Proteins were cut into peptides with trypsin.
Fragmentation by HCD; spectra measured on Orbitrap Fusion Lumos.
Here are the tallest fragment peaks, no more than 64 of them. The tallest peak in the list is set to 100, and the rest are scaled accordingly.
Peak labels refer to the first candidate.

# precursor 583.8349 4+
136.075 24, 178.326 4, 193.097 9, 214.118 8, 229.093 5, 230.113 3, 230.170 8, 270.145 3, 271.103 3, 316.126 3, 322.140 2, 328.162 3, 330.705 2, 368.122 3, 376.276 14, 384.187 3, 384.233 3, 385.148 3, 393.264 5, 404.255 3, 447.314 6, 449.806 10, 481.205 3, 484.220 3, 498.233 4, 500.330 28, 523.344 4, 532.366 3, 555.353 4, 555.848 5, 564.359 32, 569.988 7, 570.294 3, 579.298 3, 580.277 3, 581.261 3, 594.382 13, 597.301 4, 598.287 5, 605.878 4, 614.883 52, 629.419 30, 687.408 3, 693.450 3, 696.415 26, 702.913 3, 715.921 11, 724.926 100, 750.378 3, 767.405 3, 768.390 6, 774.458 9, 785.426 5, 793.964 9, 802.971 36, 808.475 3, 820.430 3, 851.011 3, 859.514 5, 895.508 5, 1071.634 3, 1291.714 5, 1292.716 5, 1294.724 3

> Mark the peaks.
[(376.276, "y1"), (532.366, "y3"), (629.419, "y4"), (393.264, "y5(2+)"), (449.806, "y6(2+)"), (500.330, "y7(2+)"), (564.359, "y8(2+)"), (614.883, "y9(2+)"), (696.415, "y10(2+)"), (724.926, "y11(2+)"), (774.458, "y12(2+)"), (802.971, "y13(2+)"), (859.514, "y14(2+)"), (214.118, "b2"), (328.162, "b3"), (555.353, "y8-H2O(2+)"), (555.848, "y8-NH3(2+)"), (605.878, "y9-H2O(2+)"), (687.408, "y10-H2O(2+)"), (715.921, "y11-H2O(2+)"), (793.964, "y13-H2O(2+)"), (484.220, "b5-H2O"), (597.301, "b6-H2O"), (598.287, "b6-NH3"), (767.405, "b8-H2O"), (768.390, "b8-NH3"), (229.093, "NN internal"), (230.113, "TQ internal"), (316.126, "NNS internal"), (322.140, "GYT internal"), (136.075, "imm. Y"), (230.170, "whole tag")]

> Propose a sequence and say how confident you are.
VNNSSLIGVGYTQTLRPGVK(tmt) [0.99]

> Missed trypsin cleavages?
No missed cleavages.